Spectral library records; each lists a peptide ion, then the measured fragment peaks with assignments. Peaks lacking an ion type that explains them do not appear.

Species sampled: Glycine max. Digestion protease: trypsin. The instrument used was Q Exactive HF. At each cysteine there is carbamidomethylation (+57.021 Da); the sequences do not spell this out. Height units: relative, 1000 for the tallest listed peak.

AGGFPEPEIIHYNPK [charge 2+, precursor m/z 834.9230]
m/z: 120.081 height: 1000 id: imm. F
m/z: 129.066 height: 110 id: b2
m/z: 129.102 height: 140 id: y1-H2O
m/z: 130.086 height: 20 id: y1-NH3
m/z: 136.075 height: 45 id: imm. Y
m/z: 147.112 height: 158 id: y1
m/z: 186.087 height: 407 id: b3
m/z: 199.108 height: 377 id: PE-CO internal
m/z: 227.102 height: 670 id: PE internal
m/z: 244.166 height: 298 id: y2
m/z: 251.150 height: 33 id: IH internal
m/z: 262.118 height: 58 id: GGF internal
m/z: 305.161 height: 690 id: a4
m/z: 333.157 height: 131 id: b4
m/z: 340.187 height: 165 id: PEI internal
m/z: 341.186 height: 52 id: y3-NH3
m/z: 358.209 height: 156 id: y3
m/z: 415.173 height: 141 id: HYN internal
m/z: 453.200 height: 55 id: PEPE internal
m/z: 453.272 height: 56 id: PEII internal
m/z: 521.274 height: 208 id: y4
m/z: 531.261 height: 114 id: a6
m/z: 555.800 height: 533 id: y9²⁺
m/z: 559.250 height: 42 id: b6
m/z: 566.287 height: 53 id: PEPEI internal
m/z: 590.332 height: 151 id: PEIIH internal
m/z: 658.334 height: 261 id: y5
m/z: 668.844 height: 40 id: y11²⁺
m/z: 669.348 height: 58 id: y11²⁺ isotope
m/z: 753.394 height: 126 id: PEIIHY internal
m/z: 771.417 height: 165 id: y6
m/z: 884.507 height: 49 id: y7
m/z: 1013.534 height: 49 id: y8
m/z: 1110.591 height: 739 id: y9
m/z: 1239.640 height: 114 id: y10
m/z: 1336.695 height: 490 id: y11
Est. probability: 99%